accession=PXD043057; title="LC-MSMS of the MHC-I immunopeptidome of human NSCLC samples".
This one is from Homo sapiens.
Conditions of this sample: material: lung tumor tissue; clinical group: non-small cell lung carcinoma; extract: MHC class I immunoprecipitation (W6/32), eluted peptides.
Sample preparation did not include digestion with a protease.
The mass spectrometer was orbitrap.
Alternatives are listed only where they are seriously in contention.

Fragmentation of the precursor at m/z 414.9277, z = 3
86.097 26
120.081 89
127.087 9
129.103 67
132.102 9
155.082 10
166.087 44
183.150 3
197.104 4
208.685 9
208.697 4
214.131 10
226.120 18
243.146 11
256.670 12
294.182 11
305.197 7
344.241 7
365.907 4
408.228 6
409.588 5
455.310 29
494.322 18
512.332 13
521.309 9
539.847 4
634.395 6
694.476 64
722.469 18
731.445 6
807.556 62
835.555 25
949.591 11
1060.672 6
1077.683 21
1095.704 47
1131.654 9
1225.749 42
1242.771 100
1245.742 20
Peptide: GRLKGPLLNKF
Confidence: 99%
Modifications: none; Chemical formula: C58H99N17O13; Precursor mass error: +0.4 ppm; Share of listed intensity explained: 72%
Peak labels: y1 166.087, y2 294.182, y3 408.228, y4 521.309, y5 634.395, y6 731.445, b2 214.131, b4 455.310, b5 512.332, b5 2+ 256.670, b6 2+ 305.197, b7 722.469, b8 835.555, b9 949.591, b10 1077.683, b2-NH3 197.104, b5-H2O 494.322, b10-NH3 1060.672, a7 694.476, a8 807.556, prec 1242.771, internal GP-CO 127.087, internal GP 155.082, internal NK 243.146, imm L/I 86.097, imm F 120.081